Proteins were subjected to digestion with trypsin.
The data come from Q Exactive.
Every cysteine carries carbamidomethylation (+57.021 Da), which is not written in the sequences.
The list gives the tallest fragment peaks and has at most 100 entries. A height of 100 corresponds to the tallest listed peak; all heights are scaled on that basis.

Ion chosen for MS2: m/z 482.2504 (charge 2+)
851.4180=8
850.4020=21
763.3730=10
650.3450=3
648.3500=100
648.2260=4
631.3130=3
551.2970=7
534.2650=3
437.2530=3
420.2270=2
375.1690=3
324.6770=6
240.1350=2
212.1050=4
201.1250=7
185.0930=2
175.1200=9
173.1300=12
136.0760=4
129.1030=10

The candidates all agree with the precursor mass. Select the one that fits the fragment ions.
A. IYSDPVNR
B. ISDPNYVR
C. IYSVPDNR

Option: B; peptide: ISDPNYVR. Matched fragment ions of the b and y series: 2 for A, 8 for B and 2 for C.

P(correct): 0.99
What each peak is: 136.08 immonium Y, 173.13 a2, 175.12 y1, 201.13 b2, 212.11 internal PN, 324.68 y5^2, 375.17 internal PNY, 420.23 y3-NH3, 437.25 y3, 534.27 y4-NH3, 551.30 y4, 648.35 y5, 763.37 y6, 850.40 y7